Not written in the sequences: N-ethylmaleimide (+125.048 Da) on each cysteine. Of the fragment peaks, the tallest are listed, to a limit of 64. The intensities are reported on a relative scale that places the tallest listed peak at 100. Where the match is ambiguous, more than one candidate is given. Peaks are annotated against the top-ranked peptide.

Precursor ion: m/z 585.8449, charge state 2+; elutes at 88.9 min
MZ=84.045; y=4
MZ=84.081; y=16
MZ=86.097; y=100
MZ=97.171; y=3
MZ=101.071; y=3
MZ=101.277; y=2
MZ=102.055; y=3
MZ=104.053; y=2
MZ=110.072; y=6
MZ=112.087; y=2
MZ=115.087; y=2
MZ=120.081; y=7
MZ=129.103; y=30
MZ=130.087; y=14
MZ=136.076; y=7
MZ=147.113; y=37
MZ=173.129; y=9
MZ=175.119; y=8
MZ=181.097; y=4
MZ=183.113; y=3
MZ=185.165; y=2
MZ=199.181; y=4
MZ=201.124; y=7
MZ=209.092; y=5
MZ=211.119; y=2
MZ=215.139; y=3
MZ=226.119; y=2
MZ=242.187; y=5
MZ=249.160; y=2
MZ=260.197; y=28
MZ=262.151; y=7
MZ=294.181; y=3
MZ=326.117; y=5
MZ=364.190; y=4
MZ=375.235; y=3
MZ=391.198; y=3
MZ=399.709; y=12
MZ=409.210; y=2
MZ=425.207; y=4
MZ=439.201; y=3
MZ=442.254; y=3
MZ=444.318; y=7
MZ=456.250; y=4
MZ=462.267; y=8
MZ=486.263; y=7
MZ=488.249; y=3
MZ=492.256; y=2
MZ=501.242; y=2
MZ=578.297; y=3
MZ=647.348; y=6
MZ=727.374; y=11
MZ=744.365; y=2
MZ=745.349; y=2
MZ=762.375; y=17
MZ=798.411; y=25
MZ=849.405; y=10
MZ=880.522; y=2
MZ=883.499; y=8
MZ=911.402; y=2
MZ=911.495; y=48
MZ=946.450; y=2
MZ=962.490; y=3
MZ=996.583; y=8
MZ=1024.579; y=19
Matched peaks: 147.113 -> y1, 260.197 -> y2, 444.318 -> y4, 727.374 -> b6, 364.190 -> b6^2, 798.411 -> b7, 399.709 -> b7^2, 911.495 -> b8, 456.250 -> b8^2, 1024.579 -> b9, 129.103 -> y1-18, 130.087 -> y1-17, 242.187 -> y2-18, 211.119 -> b2-17, 391.198 -> b7-17^2, 883.499 -> a8, 996.583 -> a9, 84.045 -> immonium E-18, 84.081 -> immonium K-17, 86.097 -> immonium L/I, 101.071 -> immonium Q, 102.055 -> immonium E, 112.087 -> immonium R-17
Match: AREQLEAIIK
Chance of being right: 90%
Modified residues: none
Monoisotopic mass: 1169.6768 Da
Error: -1.3 ppm
Explained intensity: 69%
Bonds covered: 4 of 9
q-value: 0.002
Protein match: Drosophila dodeca-satellite protein 1 (Dp1, Q9U982)
Protein's organism: Drosophila melanogaster

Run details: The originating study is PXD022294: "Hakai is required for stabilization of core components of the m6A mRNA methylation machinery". This sample is of Drosophila melanogaster origin. The sample: strain: S2R+; material: cells; genotype: control knockdown (lacZ dsRNA). Digestion enzyme: trypsin. Spectra were acquired by HCD fragmentation; the instrument was Q Exactive Plus.